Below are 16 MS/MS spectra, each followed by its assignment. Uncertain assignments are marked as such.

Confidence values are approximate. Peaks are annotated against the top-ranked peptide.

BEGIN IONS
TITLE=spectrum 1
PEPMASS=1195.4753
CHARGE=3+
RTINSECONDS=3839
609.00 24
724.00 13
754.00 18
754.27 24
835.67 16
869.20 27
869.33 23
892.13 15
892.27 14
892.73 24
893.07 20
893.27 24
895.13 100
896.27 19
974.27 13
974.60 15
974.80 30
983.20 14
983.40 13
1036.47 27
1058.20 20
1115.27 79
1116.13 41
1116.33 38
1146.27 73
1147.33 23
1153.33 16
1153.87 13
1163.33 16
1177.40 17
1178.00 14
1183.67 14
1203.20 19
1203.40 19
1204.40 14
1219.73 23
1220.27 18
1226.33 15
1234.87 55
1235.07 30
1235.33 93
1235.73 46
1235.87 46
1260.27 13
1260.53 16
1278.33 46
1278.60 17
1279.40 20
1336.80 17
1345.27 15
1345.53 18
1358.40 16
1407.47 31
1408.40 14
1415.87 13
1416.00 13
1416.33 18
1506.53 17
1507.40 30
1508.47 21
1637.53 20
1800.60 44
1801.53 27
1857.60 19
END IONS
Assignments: {"y5": 609.00, "y6": 724.00, "b5 or y13^2": 754.27, "y14^2": 835.67, "b6": 869.20, "y16^2": 892.73, "y8": 895.13, "y8 isotope": 896.27, "y17^2": 974.80, "b8": 983.20, "y9": 1058.20, "y10": 1115.27, "y10 isotope": 1116.13, "b9": 1146.27, "b9 isotope": 1147.33, "b20^2 or y20-H2O^2": 1153.87, "y20^2": 1163.33, "b10": 1203.40, "b10 isotope": 1204.40, "y22^2": 1219.73, "b21-H2O^2": 1226.33, "b21^2": 1235.33, "b11": 1260.53, "y11": 1278.33, "b23^2": 1345.53, "y25^2": 1358.40, "b12": 1407.47, "b12 isotope": 1408.40, "y26^2": 1416.33, "y13": 1507.40, "y13 isotope": 1508.47, "b14": 1637.53, "b15": 1800.60, "b15 isotope": 1801.53, "b16": 1857.60}
ID: [TMTpro]-GGDGYDGGYGGFDDYGGYNN[Deamidated]YGYGNDGFDDR [doubtful]; [TMTpro]-GGDGYDGGYGGFDDYGGYN[Deamidated]NYGYGNDGFDDR [doubtful]; [TMTpro]-GGDGYDGGYGGFDDYGGYNNYGYGNDGFDDR via the M+1 peak [doubtful]; [TMTpro]-GGDGYDGGYGGFDDYGGYNNYGYGN[Deamidated]DGFDDR [doubtful]

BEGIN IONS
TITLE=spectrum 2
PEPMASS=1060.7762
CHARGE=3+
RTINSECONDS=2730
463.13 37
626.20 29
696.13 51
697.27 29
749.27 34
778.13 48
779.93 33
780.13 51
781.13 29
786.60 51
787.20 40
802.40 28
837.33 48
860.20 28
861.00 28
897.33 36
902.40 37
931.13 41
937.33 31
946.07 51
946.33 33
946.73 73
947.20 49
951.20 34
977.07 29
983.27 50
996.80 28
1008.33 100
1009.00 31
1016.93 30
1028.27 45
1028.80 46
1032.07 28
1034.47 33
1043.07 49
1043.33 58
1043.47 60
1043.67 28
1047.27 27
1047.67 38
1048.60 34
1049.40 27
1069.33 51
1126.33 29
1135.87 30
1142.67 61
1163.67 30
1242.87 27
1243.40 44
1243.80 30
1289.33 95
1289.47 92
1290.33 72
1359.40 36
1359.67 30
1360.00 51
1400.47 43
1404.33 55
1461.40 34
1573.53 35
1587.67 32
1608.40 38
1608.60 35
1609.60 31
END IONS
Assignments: {"y5": 463.13, "y6": 626.20, "b5": 696.13, "b5 isotope": 697.27, "y8": 780.13, "y8 isotope": 781.13, "y18^2": 786.60, "y9": 837.33, "y19^2": 860.20, "b8": 897.33, "y21^2": 946.73, "y11": 951.20, "b19^2": 977.07, "b20-H2O^2 or b20-NH3^2": 996.80, "y12": 1008.33, "y22^2": 1028.27, "y23-H2O^2": 1047.27, "b10": 1069.33, "b11": 1126.33, "y25^2": 1142.67, "y28^2": 1243.40, "b12": 1289.33, "b28^2": 1360.00, "y16": 1400.47, "b13": 1404.33, "b14": 1461.40, "b15": 1608.40}
ID: [TMTpro]-GGGGYGGSGDGYN[Deamidated]GFGN[Deamidated]DGGYGGGGPGYSGGSR [leaning]

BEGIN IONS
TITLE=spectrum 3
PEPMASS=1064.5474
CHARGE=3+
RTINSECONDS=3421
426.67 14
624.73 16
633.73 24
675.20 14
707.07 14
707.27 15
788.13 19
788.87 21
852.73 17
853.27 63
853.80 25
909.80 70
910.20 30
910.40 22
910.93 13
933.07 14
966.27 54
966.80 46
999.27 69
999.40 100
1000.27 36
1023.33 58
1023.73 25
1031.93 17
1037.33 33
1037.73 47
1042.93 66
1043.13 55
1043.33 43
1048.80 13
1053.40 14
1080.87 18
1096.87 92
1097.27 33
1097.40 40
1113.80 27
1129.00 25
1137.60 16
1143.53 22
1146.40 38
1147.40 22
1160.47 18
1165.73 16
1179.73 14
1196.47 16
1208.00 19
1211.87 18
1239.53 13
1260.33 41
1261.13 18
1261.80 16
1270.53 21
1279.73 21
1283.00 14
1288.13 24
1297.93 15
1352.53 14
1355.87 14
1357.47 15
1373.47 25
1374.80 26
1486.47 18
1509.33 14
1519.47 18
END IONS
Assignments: {"b2^2": 426.67, "b6^2": 633.73, "y5": 675.20, "b7^2": 707.27, "y6": 788.13, "b8^2": 788.87, "b9^2": 853.27, "b10^2": 909.80, "b11^2": 966.27, "y8": 999.40, "y8 isotope": 1000.27, "b12^2": 1023.33, "y17^2": 1042.93, "b13^2": 1096.87, "y9": 1146.40, "y9 isotope": 1147.40, "y10": 1260.33, "y10 isotope": 1261.13, "y11": 1373.47, "y12": 1486.47, "b20^2": 1509.33}
ID: [TMTpro]-K[TMTpro]DQQSAFYEILNM[Oxidation]PNLNEEQR [confident]
Matched intensity: 45%
Bond coverage: 13 of 20

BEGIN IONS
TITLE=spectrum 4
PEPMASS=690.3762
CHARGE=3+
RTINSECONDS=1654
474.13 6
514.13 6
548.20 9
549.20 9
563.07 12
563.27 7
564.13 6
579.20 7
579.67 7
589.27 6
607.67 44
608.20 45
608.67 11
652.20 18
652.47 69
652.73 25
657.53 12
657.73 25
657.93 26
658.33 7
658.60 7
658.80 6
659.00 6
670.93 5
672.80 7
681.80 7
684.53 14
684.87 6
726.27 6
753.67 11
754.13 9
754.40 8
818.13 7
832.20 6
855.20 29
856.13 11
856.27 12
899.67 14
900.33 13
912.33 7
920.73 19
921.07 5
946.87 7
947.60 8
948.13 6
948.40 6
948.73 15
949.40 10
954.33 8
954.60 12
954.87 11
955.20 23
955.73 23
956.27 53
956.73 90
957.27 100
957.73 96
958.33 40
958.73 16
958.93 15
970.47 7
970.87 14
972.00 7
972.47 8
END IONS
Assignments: {"b2": 563.27, "y7^2": 608.20, "prec-H2O^3": 684.53, "b3": 726.27, "y9^2": 754.13, "b9^2": 899.67, "b5": 912.33, "b10^2": 948.13}
ID: [TMTpro]-EEYEGPNK[TMTpro]K[Glutaryl]PR [doubtful]

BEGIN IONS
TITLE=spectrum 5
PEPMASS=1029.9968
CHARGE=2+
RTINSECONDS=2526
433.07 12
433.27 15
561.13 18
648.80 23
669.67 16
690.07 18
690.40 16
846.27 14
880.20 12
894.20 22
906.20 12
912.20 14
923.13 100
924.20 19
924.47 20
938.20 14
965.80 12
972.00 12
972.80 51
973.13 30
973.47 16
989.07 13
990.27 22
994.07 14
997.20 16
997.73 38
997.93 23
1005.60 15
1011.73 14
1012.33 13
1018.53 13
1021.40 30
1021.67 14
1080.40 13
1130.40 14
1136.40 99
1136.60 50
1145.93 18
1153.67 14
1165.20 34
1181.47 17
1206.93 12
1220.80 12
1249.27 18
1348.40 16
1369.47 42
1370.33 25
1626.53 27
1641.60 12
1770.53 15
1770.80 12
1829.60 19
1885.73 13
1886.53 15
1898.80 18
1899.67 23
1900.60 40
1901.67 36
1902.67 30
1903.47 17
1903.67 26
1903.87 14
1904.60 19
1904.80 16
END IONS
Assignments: {"b1": 433.27, "b2": 561.13, "b3": 690.07, "b5": 894.20, "y7-NH3": 906.20, "y7": 923.13, "y7 isotope": 924.20, "b6": 1136.40, "y8": 1165.20, "y10": 1369.47, "y10 isotope": 1370.33, "y12": 1626.53, "b10": 1641.60, "b11": 1770.53}
ID: [TMTpro]-QQEGFK[Glutaryl]PNYMENR [fairly confident]
Matched intensity: 32%
Bond coverage: 7 of 12

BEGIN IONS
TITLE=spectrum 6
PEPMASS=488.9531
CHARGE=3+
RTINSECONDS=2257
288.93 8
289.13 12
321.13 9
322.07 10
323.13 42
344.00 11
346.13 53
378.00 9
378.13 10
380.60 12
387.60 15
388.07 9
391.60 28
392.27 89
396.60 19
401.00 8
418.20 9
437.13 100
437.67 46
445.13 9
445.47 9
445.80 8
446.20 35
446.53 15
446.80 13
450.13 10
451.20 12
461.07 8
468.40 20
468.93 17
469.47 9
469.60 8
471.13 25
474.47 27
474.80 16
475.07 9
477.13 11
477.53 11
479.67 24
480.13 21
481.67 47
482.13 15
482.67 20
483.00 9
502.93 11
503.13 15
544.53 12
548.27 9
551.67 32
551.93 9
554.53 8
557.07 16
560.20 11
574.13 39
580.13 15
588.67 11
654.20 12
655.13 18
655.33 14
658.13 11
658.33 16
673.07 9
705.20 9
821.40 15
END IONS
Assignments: {"y3": 289.13, "y4": 346.13, "y8^2": 380.60, "b1": 392.27, "y9^2": 437.13, "b6^2": 446.20, "b7^2": 481.67, "y5": 503.13, "b8^2": 560.20, "y6": 574.13}
ID: [TMTpro]-SISISVAR[Deamidated]GGGR [fairly confident]
Matched intensity: 35%
Bond coverage: 7 of 11

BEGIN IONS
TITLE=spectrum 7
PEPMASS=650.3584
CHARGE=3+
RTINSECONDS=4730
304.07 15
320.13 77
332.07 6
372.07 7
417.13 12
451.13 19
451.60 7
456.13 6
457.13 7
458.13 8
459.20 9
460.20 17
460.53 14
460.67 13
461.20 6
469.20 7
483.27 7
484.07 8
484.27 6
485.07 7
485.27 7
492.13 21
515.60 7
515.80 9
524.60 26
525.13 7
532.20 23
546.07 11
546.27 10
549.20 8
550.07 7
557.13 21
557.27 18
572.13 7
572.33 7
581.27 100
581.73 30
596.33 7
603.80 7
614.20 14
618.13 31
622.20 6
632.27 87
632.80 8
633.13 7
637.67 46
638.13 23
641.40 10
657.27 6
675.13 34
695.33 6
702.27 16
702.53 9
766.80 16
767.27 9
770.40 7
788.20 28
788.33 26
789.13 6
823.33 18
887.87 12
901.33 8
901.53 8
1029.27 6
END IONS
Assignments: {"y2": 304.07, "y3": 417.13, "y7^2": 451.13, "b4^2": 460.67, "b5^2": 524.60, "y4": 546.07, "b2": 549.20, "b6^2": 581.27, "b7^2": 637.67, "y5-H2O": 657.27, "y5": 675.13, "b8^2": 702.27, "b9^2": 767.27, "y6": 788.20, "b10^2": 823.33, "b11^2": 887.87, "y7": 901.33}
ID: [TMTpro]-IMEK[Glutaryl]QLLEELER [leaning]

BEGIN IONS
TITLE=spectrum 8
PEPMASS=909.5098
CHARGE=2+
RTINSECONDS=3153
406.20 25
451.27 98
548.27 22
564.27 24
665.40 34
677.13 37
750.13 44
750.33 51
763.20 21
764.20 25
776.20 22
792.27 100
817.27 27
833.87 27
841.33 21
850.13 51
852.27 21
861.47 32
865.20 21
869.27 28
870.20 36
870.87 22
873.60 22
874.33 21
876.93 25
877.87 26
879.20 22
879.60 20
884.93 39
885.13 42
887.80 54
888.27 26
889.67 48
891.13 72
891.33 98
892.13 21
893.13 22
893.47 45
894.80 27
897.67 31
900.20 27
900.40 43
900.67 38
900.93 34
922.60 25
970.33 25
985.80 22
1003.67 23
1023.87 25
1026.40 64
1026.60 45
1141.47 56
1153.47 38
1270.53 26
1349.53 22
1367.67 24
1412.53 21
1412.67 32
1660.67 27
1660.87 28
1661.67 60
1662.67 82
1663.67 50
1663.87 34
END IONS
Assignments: {"b1": 406.20, "y1": 451.27, "b3": 548.27, "y2": 564.27, "y3": 665.40, "b4": 677.13, "y4 or a5": 764.20, "b5": 792.27, "prec-H2O^2": 900.40, "y6": 1026.40, "y7": 1141.47, "b8": 1153.47, "y8": 1270.53, "b10-H2O": 1349.53, "b10": 1367.67, "y10": 1412.67}
ID: [TMTpro]-TAAEN[Deamidated]DFVTLK[TMTpro] [confident]
Matched intensity: 29%
Bond coverage: 7 of 10

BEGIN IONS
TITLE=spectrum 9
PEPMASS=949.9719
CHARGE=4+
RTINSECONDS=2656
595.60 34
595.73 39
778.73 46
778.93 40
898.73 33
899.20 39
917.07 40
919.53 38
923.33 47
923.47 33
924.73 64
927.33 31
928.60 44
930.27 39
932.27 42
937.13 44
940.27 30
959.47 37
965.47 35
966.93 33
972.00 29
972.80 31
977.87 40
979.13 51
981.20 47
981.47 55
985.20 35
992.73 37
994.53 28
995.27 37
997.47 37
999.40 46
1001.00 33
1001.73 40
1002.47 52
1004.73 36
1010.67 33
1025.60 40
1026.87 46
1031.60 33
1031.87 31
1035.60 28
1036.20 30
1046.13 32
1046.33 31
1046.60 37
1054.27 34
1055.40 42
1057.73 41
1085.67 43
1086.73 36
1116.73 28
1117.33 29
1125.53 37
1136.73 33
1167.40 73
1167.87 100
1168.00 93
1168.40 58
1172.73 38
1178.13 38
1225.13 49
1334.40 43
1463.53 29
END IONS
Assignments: nothing assigned
ID: unassigned

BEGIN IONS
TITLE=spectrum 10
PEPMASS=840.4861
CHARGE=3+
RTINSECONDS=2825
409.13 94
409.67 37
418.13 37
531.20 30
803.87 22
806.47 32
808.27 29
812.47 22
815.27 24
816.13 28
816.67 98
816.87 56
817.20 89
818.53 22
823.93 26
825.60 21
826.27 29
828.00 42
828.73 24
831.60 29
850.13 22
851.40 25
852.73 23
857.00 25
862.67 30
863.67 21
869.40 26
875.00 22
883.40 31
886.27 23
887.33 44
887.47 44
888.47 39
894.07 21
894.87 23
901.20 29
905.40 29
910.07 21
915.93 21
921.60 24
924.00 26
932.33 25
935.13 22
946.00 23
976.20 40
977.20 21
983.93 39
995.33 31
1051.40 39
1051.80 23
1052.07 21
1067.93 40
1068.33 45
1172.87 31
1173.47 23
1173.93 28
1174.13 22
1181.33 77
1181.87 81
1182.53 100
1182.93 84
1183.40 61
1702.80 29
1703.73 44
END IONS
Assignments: {"y4^2": 409.13, "b1": 418.13, "b2": 531.20, "y12^2": 816.67, "b5-H2O": 869.40, "b5": 887.47, "y5": 932.33, "y15^2": 995.33, "y16^2": 1051.40, "b14^2": 1068.33, "b16^2": 1172.87, "b13": 1702.80}
ID: [TMTpro]-ILIQDGSQNTNVDK[TMTpro]PLR [tentative]

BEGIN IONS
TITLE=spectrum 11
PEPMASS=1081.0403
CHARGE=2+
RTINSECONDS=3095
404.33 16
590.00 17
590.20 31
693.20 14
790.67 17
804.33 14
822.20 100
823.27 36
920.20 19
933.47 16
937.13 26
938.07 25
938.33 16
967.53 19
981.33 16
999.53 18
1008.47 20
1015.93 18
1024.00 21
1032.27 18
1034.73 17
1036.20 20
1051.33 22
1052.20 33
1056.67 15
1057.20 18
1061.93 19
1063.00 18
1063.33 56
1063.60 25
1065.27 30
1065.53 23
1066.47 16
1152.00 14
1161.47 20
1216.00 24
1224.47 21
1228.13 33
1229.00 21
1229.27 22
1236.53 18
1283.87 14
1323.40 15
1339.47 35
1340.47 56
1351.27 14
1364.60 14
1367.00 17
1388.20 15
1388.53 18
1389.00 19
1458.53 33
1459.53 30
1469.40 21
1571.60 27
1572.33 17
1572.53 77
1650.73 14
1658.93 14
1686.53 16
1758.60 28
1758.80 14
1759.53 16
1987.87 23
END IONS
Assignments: {"b1": 404.33, "b3": 590.20, "y6": 693.20, "b5": 804.33, "y7": 822.20, "y7 isotope": 823.27, "y8-NH3": 920.20, "b6": 933.47, "y8": 937.13, "b8": 1224.47, "y10": 1228.13, "y10 isotope": 1229.00, "b9": 1339.47, "y11-NH3": 1340.47, "y12": 1458.53, "y12 isotope": 1459.53, "y13": 1571.60, "y14": 1686.53}
ID: [TMTpro]-VADLTEQYN[Deamidated]EQYGAVR [confident]
Matched intensity: 36%
Bond coverage: 9 of 15

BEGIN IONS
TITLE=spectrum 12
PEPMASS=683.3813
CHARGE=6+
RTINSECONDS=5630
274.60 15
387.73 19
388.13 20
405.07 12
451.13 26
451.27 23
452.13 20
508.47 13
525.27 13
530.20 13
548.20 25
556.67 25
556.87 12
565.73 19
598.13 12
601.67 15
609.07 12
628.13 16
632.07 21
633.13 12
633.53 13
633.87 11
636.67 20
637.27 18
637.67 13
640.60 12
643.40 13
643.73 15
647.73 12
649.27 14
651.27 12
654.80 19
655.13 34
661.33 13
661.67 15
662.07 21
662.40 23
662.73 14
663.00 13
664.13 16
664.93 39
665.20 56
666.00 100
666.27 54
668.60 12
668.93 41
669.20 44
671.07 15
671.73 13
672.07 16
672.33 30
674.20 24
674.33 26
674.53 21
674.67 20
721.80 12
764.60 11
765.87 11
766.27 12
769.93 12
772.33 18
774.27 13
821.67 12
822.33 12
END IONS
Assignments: {"y1": 451.13, "b7^2 or y2-H2O": 530.20, "y2": 548.20, "b11^2": 672.33, "y4": 774.27}
ID: [TMTpro]-EK[Glutaryl]AVAAAAAAAVTPAAIAAATTTLAQEEPVAAPEPK[TMTpro] via the M+1 peak [tentative]

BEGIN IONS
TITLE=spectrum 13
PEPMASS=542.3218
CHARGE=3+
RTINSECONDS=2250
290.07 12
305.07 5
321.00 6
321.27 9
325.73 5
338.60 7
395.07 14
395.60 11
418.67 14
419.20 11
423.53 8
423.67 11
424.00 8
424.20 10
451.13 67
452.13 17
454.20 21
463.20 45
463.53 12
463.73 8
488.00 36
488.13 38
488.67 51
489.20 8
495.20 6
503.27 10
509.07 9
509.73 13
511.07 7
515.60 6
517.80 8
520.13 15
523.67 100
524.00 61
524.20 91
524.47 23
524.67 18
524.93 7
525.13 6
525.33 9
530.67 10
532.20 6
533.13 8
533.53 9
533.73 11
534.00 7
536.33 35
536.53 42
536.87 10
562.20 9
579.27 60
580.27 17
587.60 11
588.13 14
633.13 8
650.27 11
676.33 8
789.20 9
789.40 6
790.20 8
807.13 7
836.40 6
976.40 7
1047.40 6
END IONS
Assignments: {"y2^2": 290.07, "y3^2": 325.73, "b5^2": 395.07, "y5^2": 418.67, "b6^2": 423.67, "y1": 451.13, "y1 isotope": 452.13, "b2": 463.20, "b7^2": 488.67, "b8^2": 523.67, "prec-H2O^3": 536.53, "y2-NH3": 562.20, "y2": 579.27, "y2 isotope": 580.27, "b9^2": 588.13, "y3": 650.27, "b4": 676.33, "b5": 789.20, "y5": 836.40}
ID: [TMTpro]-SANVLGEAQK[TMTpro] [confident]
Matched intensity: 45%
Bond coverage: 7 of 9

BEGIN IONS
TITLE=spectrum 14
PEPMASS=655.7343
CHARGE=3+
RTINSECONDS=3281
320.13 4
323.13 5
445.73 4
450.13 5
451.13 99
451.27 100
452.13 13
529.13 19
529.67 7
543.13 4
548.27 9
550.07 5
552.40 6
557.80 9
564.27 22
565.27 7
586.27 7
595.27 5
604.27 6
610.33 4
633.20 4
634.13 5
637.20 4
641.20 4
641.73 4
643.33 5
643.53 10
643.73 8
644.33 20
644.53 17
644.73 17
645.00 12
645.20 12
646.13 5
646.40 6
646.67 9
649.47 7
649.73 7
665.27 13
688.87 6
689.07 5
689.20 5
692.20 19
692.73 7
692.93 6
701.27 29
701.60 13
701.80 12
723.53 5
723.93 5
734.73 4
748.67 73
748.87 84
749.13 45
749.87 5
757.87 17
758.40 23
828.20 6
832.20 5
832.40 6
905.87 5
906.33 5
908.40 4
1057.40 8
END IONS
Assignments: {"y1": 451.27, "y1 isotope": 452.13, "b7^2": 529.13, "b8^2": 557.80, "y2": 564.27, "y2 isotope": 565.27, "b9^2": 586.27, "y8^2": 604.27, "y3": 665.27, "b11-H2O^2": 692.20, "b11^2 or y10-H2O^2": 701.27, "b12-H2O^2": 748.87, "b12^2 or y11-H2O^2": 757.87, "y6": 908.40, "b7": 1057.40}
ID: [TMTpro]-AGLVIGK[Glutaryl]GGETIK[TMTpro] [fairly confident]
Matched intensity: 39%
Bond coverage: 7 of 12

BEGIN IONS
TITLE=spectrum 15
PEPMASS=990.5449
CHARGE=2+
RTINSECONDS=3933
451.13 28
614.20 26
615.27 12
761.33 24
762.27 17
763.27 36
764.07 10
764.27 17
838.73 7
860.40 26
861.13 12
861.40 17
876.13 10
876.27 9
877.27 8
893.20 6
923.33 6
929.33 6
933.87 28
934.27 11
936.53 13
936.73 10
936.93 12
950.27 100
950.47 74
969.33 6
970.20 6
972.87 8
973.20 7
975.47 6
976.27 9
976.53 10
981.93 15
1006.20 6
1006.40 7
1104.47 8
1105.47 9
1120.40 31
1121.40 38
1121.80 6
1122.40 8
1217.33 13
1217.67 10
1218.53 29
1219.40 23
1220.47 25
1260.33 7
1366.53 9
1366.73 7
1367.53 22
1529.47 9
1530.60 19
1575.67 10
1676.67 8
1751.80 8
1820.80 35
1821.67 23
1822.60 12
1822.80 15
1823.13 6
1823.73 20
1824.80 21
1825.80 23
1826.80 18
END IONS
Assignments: {"y1": 451.13, "y2": 614.20, "y2 isotope": 615.27, "y3": 761.33, "b3": 763.27, "y4": 860.40, "b4": 876.27, "y5": 975.47, "y6": 1104.47, "b6": 1120.40, "y7": 1217.67, "b8": 1366.53}
ID: [TMTpro]-TK[Glutaryl]DIEDVFYK[TMTpro] [fairly confident]
Matched intensity: 21%
Bond coverage: 7 of 9

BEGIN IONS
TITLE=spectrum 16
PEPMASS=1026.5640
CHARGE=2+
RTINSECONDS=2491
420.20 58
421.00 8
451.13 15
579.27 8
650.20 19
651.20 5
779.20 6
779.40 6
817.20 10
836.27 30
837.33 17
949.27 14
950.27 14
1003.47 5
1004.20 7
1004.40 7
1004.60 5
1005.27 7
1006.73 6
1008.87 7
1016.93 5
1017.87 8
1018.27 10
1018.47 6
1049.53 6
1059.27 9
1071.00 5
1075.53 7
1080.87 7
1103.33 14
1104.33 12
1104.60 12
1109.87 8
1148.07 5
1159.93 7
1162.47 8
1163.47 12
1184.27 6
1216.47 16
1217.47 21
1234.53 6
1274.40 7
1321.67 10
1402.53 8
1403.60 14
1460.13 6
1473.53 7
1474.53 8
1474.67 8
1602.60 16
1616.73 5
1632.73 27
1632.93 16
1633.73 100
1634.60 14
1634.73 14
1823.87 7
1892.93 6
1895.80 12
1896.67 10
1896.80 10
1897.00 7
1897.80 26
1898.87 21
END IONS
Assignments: {"b1": 420.20, "b1 isotope": 421.00, "y1": 451.13, "y2": 579.27, "y3": 650.20, "y3 isotope": 651.20, "y4": 779.40, "y13^2": 817.20, "y5": 836.27, "y5 isotope": 837.33, "y6": 949.27, "b7": 1004.20, "b8": 1103.33, "b8 isotope": 1104.33, "y8": 1162.47, "b9": 1216.47, "b11": 1402.53, "b12": 1473.53, "y13": 1632.73}
ID: [TMTpro]-DPSQSANVLGEAQK[TMTpro] [confident]
Matched intensity: 36%
Bond coverage: 9 of 13

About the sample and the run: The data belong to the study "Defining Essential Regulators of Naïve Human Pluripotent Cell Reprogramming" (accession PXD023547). The analysed material came from Homo sapiens. Conditions of this sample: material: pluripotent stem cell chromatin; extract: anti-PCGF3+5 chromatin immunoprecipitation (RIME). Enzyme used for proteolysis: trypsin. MS2 spectra: CID, acquired on Orbitrap Fusion Lumos. Fragment masses are of low resolution, good to about 0.5 m/z.